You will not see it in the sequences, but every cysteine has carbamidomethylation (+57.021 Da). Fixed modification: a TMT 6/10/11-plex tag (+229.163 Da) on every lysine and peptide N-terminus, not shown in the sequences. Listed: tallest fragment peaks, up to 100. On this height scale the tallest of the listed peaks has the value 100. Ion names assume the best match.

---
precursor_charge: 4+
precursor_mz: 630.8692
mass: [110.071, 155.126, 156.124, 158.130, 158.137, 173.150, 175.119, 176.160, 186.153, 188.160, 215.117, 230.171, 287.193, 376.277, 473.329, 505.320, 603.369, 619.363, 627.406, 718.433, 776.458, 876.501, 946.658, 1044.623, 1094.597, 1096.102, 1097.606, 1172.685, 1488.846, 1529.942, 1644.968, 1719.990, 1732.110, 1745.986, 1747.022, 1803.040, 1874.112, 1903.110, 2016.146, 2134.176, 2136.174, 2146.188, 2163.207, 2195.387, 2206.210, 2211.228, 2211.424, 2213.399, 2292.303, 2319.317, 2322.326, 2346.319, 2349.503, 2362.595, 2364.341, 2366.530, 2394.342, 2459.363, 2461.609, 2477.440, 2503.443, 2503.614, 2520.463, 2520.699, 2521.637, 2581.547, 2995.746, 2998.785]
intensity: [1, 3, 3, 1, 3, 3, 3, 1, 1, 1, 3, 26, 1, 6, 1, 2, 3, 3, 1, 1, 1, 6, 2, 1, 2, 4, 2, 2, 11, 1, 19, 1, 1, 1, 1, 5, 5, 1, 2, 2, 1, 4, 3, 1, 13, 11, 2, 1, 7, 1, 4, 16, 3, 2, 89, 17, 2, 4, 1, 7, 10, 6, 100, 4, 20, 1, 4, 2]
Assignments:
m/z 376.277: y1+ +K
m/z 505.320: y2+ +E
m/z 619.363: y3+ +N
m/z 718.433: y4+ +V
m/z 876.501: y6+ +TG
m/z 287.193: b1+ +G
m/z 1044.623: b6+
m/z 1172.685: b7+ +Q
m/z 1529.942: b8+ +K
m/z 1644.968: b9+ +D
m/z 1803.040: b11+ +TG
m/z 2016.146: b13+ +VN
m/z 2520.463: p+
m/z 230.171: intact tag
Proposed sequence: GNANKTQKDTGVNEK
Assignment confidence: 0.90
Calculated mass: 2519.4479 Da | Intensity explained: 37% | Backbone bonds with an ion: 9 of 14 | Taxon: Homo sapiens | Order not fixed by the main ion series: N2-T6, T10-G11

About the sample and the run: organism=Homo sapiens. Experimental condition: strain: iPSC line with NKX2-1 GFP and SFTPC tdTomato reporters; material: iPSC-derived alveolar epithelial type 2 cells; genotype: doxycycline-inducible KRAS G12D in AAVS1; extract: whole proteome; tmt mix: doxycycline vs vehicle. Digest: trypsin. Acquisition instrument: Q Exactive HF-X. The peak lists were processed by MaxQuant, which moves fragments of known charge to their 1+ m/z.